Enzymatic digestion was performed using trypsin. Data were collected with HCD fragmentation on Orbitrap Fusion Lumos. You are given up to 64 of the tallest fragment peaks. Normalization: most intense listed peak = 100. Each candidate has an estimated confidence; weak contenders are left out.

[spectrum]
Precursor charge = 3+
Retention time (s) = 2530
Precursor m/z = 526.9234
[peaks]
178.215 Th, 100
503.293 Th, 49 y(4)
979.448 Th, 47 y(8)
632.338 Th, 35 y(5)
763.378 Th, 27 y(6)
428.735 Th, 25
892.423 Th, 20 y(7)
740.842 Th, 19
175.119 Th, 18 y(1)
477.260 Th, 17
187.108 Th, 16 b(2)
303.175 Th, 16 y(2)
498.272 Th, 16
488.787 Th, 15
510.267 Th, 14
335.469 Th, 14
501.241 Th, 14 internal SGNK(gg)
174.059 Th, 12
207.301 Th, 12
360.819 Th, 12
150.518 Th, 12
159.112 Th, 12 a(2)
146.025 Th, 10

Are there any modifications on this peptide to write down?
Yes. Mods: a diglycine remnant of ubiquitin on K5.

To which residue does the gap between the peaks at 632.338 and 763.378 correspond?
They sit 131.040 apart, and that matches methionine (M) (residue mass 131.040).

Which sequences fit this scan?
- VSGNK(gg)SEMESLQR	0.99